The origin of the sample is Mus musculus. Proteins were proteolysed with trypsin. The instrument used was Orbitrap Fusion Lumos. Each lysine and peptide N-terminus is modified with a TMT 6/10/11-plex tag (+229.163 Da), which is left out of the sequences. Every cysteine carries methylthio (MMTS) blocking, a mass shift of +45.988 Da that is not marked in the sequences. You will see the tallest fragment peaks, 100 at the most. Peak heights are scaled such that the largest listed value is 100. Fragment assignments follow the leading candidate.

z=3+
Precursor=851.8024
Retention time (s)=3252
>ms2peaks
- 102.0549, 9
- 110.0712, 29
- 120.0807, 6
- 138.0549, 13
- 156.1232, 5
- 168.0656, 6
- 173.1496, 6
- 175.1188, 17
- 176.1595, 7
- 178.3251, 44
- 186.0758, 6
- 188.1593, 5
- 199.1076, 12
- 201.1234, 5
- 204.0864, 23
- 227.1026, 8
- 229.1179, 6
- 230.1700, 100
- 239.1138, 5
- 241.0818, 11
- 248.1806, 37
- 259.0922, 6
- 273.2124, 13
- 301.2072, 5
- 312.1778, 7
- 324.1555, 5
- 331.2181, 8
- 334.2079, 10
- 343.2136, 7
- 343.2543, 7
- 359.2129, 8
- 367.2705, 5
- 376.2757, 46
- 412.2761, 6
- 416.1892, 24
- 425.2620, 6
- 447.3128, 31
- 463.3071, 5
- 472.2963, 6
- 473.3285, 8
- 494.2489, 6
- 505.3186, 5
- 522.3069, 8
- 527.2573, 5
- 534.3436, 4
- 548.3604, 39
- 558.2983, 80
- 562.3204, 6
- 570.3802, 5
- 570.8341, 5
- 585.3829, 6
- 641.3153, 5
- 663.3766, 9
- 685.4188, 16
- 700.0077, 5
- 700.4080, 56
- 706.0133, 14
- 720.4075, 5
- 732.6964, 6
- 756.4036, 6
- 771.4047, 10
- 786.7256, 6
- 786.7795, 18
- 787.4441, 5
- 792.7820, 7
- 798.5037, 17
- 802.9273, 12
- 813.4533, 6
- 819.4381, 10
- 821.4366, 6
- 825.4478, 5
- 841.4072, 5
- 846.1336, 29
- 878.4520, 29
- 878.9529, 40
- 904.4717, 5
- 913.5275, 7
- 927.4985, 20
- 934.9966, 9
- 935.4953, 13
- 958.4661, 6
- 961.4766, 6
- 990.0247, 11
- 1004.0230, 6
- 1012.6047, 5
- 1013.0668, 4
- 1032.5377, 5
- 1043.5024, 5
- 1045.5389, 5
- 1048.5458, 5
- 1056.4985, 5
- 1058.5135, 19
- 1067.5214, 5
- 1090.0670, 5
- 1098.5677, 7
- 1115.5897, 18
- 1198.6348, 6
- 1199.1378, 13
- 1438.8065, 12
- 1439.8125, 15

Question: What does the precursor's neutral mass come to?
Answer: Mass (neutral) 2552.385 Da, computed as (m/z − 1.00728) × 3.

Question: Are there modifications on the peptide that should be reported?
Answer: Yep: deamidation on N8.

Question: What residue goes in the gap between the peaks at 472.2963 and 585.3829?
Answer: The spacing of 113.0866 matches leucine or isoleucine (L/I), whose residue mass is 113.0841.

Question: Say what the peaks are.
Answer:
102.0549	Imm-E
110.0712	Imm-H
199.1076	int. PT
201.1234	int. TV
229.1179	int. LD
230.1700	intact tag
239.1138	int. HT
331.2181	a1
334.2079	y4-18^2
343.2136	y4^2
359.2129	b1
376.2757	y1
416.1892	int. DSRG
447.3128	y2
472.2963	b2
548.3604	y3
558.2983	b8^2
562.3204	y8-18^2
585.3829	b3
641.3153	int. PTVEVD
685.4188	y4
700.4080	b4
771.4047	b12^2
787.4441	b5
798.5037	y5
846.1336	parent-17^3
878.4520	b14^2
878.9529	b14^2 13C
913.5275	y6
927.4985	y15^2
934.9966	b15^2
935.4953	b15^2 13C
1012.6047	y7
1045.5389	b17-17^2
1098.5677	b8-17
1115.5897	b8
1438.8065	y11
1439.8125	y11 13C

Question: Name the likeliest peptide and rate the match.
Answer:
#1 EILDSRGN(+0.98)PTVEVDLHTAK (98%)

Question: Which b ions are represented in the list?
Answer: b1, b2, b3, b4, b5, b8, b12, b14 and b15.

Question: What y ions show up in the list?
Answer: y1, y2, y3, y4, y5, y6, y7, y11 and y15.